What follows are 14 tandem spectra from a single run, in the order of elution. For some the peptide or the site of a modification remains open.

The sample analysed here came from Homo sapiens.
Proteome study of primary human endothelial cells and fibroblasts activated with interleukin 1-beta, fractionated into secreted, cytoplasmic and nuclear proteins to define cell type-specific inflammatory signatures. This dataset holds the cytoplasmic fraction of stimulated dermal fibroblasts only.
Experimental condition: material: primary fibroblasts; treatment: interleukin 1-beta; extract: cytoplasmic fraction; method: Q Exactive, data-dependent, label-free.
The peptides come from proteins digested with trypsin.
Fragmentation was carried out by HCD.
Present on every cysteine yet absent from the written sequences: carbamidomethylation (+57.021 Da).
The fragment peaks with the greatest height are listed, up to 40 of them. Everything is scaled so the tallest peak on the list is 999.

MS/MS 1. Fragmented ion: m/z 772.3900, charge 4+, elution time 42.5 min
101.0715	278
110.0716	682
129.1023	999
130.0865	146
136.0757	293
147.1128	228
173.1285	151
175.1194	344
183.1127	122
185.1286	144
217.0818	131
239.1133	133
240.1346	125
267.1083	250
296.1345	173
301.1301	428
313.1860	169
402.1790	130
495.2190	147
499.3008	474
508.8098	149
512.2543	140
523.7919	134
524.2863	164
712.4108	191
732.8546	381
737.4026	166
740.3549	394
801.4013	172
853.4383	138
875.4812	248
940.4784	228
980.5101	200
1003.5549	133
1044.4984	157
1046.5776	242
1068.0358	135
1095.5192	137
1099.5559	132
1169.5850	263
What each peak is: 175.1194 y(1), 499.3008 y(4), 712.4108 y(6), 875.4812 y(7), 1003.5549 y(8), 1068.0358 y(19)^2+, 267.1083 b(2), 495.2190 b(4), 239.1133 a(2), 110.0716 imm H, 136.0757 imm Y
First choice: HEVEKSEISENTDASGKIEKYNVPLNR
Match probability: 0.90
Runners-up: -

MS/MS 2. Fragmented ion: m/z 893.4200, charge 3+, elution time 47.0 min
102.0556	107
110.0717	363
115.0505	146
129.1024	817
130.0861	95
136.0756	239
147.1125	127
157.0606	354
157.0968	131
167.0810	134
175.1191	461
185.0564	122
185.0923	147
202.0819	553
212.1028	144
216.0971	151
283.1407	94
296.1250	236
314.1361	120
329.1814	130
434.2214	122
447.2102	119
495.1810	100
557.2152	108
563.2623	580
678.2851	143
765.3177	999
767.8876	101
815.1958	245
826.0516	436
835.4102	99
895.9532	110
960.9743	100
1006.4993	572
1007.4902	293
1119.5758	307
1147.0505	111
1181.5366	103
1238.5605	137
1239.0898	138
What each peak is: 175.1191 y(1), 434.2214 y(3), 563.2623 y(4), 678.2851 y(5), 765.3177 y(6), 447.2102 y(7)^2+, 1006.4993 y(8), 1119.5758 y(9), 895.9532 y(15)^2+, 826.0516 y(21)^3+, 202.0819 b(2), 1181.5366 y(20)-17^2+, 185.0564 b(2)-17, 157.0968 int PS-28, 167.0810 int PS-18, 185.0923 int PS, 212.1028 int NP, 216.0971 int QS, 296.1250 int PSE-18, 314.1361 int PSE, 329.1814 int KEA, 557.2152 int PSENE, 102.0556 imm E
First choice: SNPSENEEKEAQSQLIKSDEMQR via the M+1 peak
Match probability: 0.80
Runners-up: -

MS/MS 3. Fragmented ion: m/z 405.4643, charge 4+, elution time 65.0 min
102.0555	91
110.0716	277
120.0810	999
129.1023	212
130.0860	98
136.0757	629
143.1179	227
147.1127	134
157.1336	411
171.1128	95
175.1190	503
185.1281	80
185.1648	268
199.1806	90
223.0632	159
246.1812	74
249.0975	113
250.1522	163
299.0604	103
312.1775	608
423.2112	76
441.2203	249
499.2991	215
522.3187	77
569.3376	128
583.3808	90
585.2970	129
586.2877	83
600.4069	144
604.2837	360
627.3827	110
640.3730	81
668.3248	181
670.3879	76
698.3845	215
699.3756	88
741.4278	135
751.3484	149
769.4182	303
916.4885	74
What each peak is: 175.1190 y(1), 312.1775 y(2), 441.2203 y(3), 604.2837 y(4), 751.3484 y(5), 668.3248 y(10)^2+, 171.1128 b(2), 423.2112 y(3)-18, 143.1179 a(2), 157.1336 int AI-28, 185.1281 int AI, 102.0555 imm E, 110.0716 imm H, 120.0810 imm F, 136.0757 imm Y
First choice: VAILRDAEFYEHR
Match probability: 0.99
Runners-up: -

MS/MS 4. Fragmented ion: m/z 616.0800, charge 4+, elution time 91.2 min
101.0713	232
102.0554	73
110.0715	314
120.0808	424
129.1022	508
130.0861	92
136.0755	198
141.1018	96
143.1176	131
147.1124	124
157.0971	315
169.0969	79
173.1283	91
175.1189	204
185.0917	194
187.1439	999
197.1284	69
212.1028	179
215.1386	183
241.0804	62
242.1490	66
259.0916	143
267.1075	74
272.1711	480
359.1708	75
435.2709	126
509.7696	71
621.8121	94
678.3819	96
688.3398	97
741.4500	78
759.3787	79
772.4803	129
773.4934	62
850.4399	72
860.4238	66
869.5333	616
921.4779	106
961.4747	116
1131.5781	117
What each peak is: 147.1124 y(1), 772.4803 y(6), 869.5333 y(7), 435.2709 y(7)^2+, 678.3819 y(11)^2+, 185.0917 b(2), 129.1022 y(1)-18, 130.0861 y(1)-17, 860.4238 b(9)-18, 157.0971 a(2), 359.1708 int PNF, 101.0713 imm Q, 102.0554 imm E, 110.0715 imm H, 120.0808 imm F
First choice: SPAGSIVHELN(deam)PNFQPPKRPFK
Match probability: 0.55
Runners-up: -

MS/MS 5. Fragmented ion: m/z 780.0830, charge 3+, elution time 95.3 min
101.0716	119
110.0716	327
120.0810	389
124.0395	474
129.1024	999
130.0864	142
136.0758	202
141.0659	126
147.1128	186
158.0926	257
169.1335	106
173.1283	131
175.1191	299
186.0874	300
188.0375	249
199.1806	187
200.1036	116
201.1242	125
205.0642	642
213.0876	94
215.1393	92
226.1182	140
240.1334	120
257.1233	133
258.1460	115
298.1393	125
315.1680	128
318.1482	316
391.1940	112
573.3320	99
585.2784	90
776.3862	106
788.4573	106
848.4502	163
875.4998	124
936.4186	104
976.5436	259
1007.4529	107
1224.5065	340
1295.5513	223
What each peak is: 147.1128 y(1), 573.3320 y(5), 788.4573 y(7), 875.4998 y(8), 976.5436 y(9), 186.0874 b(2), 257.1233 b(3), 129.1024 y(1)-18, 130.0864 y(1)-17, 258.1460 y(2)-17, 158.0926 a(2), 101.0716 imm Q, 120.0810 imm F
First choice: NAASFKEVSDSLLTSSKGQLQK
Match probability: 0.90
Runners-up: -

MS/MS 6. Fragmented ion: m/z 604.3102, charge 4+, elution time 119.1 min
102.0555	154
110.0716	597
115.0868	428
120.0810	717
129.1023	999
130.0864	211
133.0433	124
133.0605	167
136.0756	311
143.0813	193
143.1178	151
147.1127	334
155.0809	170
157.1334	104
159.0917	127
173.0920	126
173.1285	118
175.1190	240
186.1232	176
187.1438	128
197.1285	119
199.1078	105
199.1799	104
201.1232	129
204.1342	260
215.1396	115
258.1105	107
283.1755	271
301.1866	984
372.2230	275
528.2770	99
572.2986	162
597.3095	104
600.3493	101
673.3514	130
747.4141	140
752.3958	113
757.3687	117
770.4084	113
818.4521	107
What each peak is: 147.1127 y(1), 204.1342 y(2), 301.1866 y(3), 372.2230 y(4), 572.2986 y(6), 673.3514 y(7), 770.4084 y(8), 143.0813 b(2), 258.1105 b(3), 129.1023 y(1)-18, 130.0864 y(1)-17, 186.1232 y(2)-18, 283.1755 y(3)-18, 752.3958 y(8)-18, 757.3687 b(14)-18^2+, 115.0868 a(2), 155.0809 int PG, 173.0920 int TA, 173.1285 int SL-28, 199.1078 int PT, 201.1232 int SL, 102.0555 imm E, 110.0716 imm H, 120.0810 imm F, 133.0433 imm C(cam)
First choice: AADCPGKLFIFHSSLPTAEAPGK
Match probability: 0.90
Runners-up: -

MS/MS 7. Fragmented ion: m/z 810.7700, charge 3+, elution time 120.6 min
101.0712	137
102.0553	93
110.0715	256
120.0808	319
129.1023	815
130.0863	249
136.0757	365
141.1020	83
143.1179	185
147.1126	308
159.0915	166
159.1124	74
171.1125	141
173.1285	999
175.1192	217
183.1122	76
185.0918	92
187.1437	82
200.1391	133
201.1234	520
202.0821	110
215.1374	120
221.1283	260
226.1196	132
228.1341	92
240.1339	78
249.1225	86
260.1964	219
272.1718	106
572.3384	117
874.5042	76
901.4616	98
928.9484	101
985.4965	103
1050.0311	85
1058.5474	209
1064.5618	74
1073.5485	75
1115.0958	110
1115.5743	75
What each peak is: 147.1126 y(1), 260.1964 y(2), 1073.5485 y(9), 901.4616 y(15)^2+, 1058.5474 y(18)^2+, 1115.0958 y(19)^2+, 201.1234 b(2), 129.1023 y(1)-18, 130.0863 y(1)-17, 1050.0311 y(18)-17^2+, 183.1122 b(2)-18, 173.1285 a(2), 102.0553 imm E
First choice: SLLSNLDEVKKEREGLENDLK via the M+1 peak
Match probability: 0.90
Runners-up: -

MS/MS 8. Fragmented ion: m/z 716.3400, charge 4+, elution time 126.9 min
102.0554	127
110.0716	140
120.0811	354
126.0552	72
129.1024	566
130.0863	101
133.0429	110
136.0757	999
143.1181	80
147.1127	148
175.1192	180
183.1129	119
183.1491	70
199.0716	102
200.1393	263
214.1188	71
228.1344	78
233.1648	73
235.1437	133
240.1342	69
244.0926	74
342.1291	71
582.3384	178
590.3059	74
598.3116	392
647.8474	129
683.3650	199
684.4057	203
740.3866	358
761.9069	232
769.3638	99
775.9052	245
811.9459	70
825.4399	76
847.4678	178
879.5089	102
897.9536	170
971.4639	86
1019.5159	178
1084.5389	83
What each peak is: 147.1127 y(1), 971.4639 y(7), 1084.5389 y(8), 897.9536 y(14)^2+, 129.1024 y(1)-18, 130.0863 y(1)-17, 775.9052 y(12)-18^2+, 199.0716 b(2)-18, 102.0554 a(1), 342.1291 int PED, 120.0811 imm F, 133.0429 imm C(cam), 136.0757 imm Y
First choice: ESYVNLCSNPEDKLQIYRDNFEK via the M+1 peak
Match probability: 0.40
Runners-up: ESYVN(deam)LCSNPEDKLQIYRDNFEK 0.10; ESYVNLCSN(deam)PEDKLQIYRDNFEK 0.10

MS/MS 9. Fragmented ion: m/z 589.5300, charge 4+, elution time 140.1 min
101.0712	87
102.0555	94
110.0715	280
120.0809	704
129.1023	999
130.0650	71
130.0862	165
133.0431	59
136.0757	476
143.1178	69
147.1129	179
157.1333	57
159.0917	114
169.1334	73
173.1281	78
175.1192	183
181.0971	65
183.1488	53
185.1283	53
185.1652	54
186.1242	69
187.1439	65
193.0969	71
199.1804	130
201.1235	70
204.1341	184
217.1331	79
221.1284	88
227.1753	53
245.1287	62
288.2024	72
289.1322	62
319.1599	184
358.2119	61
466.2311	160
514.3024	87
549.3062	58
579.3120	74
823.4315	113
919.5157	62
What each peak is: 147.1129 y(1), 204.1341 y(2), 319.1599 y(3), 466.2311 y(4), 579.3120 y(5), 823.4315 y(7), 129.1023 y(1)-18, 130.0862 y(1)-17, 186.1242 y(2)-18, 358.2119 int PFL, 102.0555 imm E, 120.0809 imm F, 133.0431 imm C(cam), 136.0757 imm Y
First choice: VKYGNADGEYCKFPFLFN(deam)GK
Match probability: 0.90
Runners-up: -

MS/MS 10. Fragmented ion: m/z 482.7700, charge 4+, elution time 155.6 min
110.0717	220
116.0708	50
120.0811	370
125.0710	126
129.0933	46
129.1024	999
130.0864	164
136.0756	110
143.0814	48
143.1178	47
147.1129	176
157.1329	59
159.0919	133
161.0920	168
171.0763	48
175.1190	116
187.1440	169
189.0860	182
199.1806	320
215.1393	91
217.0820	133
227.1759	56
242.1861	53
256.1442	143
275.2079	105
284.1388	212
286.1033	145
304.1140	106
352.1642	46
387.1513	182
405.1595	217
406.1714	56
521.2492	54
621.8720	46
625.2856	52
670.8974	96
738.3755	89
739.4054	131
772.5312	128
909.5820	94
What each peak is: 147.1129 y(1), 275.2079 y(2), 772.5312 y(7), 909.5820 y(8), 621.8720 y(10)^2+, 189.0860 b(2), 304.1140 b(3), 405.1595 b(4), 129.1024 y(1)-18, 130.0864 y(1)-17, 171.0763 b(2)-18, 286.1033 b(3)-18, 387.1513 b(4)-18, 161.0920 a(2), 187.1440 int TI-28, 199.1806 int IL-28, 215.1393 int TI, 217.0820 int DT, 227.1759 int IL, 242.1861 int LK, 256.1442 int PW-28, 284.1388 int PW, 625.2856 int PWFHG, 738.3755 int PWFHGI, 110.0717 imm H, 120.0811 imm F, 159.0919 imm W
First choice: TSDTIAPWFHGILTLKK
Match probability: 0.99
Runners-up: -

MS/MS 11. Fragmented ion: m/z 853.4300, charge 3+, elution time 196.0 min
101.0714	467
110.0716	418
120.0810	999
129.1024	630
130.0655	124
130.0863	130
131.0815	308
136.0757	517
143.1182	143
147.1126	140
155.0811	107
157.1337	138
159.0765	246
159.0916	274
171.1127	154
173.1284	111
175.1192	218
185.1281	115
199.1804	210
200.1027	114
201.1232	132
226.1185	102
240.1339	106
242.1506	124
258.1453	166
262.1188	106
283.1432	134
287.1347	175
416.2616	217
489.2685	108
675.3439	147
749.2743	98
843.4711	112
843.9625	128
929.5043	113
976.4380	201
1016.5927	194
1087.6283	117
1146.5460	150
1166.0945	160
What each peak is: 147.1126 y(1), 489.2685 y(4), 675.3439 y(5), 976.4380 y(8), 1146.5460 y(10), 159.0765 b(2), 287.1347 b(3), 129.1024 y(1)-18, 130.0863 y(1)-17, 258.1453 y(2)-18, 130.0655 y(2)-17^2+, 131.0815 a(2), 143.1182 int LG-28, 157.1337 int AL-28, 171.1127 int LG, 185.1281 int AL, 200.1027 int AQ, 242.1506 int IQ, 262.1188 int FN, 101.0714 imm Q, 120.0810 imm F, 136.0757 imm Y, 159.0916 imm W
First choice: SAQFFNYKIQALGLGEDWNVEK via the M+1 peak
Match probability: 0.90
Runners-up: -

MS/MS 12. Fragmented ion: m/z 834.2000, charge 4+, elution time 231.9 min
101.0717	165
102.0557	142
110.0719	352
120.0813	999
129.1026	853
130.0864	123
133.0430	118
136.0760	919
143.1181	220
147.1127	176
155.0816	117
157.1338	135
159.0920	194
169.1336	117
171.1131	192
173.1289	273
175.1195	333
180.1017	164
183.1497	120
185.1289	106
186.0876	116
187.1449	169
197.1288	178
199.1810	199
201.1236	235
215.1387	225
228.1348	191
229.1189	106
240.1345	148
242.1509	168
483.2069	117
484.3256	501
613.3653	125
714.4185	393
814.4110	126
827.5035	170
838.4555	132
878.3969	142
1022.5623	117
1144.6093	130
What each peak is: 175.1195 y(1), 484.3256 y(4), 613.3653 y(5), 714.4185 y(6), 827.5035 y(7), 1144.6093 y(10), 171.1131 b(2), 242.1509 b(3), 838.4555 b(8), 1022.5623 b(10), 143.1181 a(2), 157.1338 int LA-28, 169.1336 int PV-28, 185.1289 int LA, 187.1449 int TL-28, 197.1288 int PV, 215.1387 int TL, 228.1348 int VQ, 101.0717 imm Q, 102.0557 imm E, 110.0719 imm H, 120.0813 imm F, 133.0430 imm C(cam), 136.0760 imm Y
First choice: GLALFHAQLAYCVVQFLEKDTTLTEPVIR via the M+1 peak
Match probability: 0.90
Runners-up: -

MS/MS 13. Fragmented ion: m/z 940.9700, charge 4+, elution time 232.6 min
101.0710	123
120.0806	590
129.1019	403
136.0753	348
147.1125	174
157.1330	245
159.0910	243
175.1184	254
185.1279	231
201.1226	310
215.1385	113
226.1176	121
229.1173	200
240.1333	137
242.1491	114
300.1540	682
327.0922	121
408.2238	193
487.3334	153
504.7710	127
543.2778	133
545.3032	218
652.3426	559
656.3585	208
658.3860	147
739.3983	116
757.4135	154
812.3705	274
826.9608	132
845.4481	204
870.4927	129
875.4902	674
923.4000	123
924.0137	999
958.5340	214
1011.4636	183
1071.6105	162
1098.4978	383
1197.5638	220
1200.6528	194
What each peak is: 147.1125 y(1), 408.2238 y(4), 652.3426 y(6), 812.3705 y(7), 1011.4636 y(9), 1098.4978 y(10), 1197.5638 y(11), 229.1173 b(2), 543.2778 b(5), 656.3585 b(6), 757.4135 b(7), 870.4927 b(8), 129.1019 y(1)-18, 923.4000 y(8)-17, 739.3983 b(7)-18, 201.1226 a(2), 157.1330 int AI-28, 185.1279 int AI, 215.1385 int IT, 242.1491 int LQ, 101.0710 imm Q, 120.0806 imm F, 136.0753 imm Y, 159.0910 imm W
First choice: DIDKAITISSALQAGTVWVNCYGVVSAQCPFGGFK via the M+1 peak
Match probability: 0.85
Runners-up: -

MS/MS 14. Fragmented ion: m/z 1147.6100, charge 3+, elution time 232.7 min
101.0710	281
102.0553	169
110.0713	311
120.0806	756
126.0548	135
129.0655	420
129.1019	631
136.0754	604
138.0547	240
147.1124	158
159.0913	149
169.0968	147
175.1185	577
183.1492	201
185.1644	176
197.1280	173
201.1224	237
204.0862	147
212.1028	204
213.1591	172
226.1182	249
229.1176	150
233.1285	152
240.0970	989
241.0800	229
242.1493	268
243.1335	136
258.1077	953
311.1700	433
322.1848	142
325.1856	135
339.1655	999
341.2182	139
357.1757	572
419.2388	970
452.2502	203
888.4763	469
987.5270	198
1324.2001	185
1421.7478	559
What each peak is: 175.1185 y(1), 419.2388 y(3), 987.5270 y(9), 888.4763 y(15)^2+, 1421.7478 y(25)^2+, 258.1077 b(2), 357.1757 b(3), 240.0970 b(2)-18, 241.0800 b(2)-17, 339.1655 b(3)-18, 452.2502 b(4)-18, 102.0553 a(1), 185.1644 int VL-28, 197.1280 int PV, 201.1224 int LD-28, 213.1591 int VL, 226.1182 int QP, 229.1176 int LD, 242.1493 int LQ, 243.1335 int EL, 325.1856 int QPV, 341.2182 int QVL, 101.0710 imm Q, 120.0806 imm F, 136.0754 imm Y
First choice: EQVLQPVSAELLELDIREVYQPGSVLDFPR via the M+1 peak
Match probability: 0.60
Runners-up: -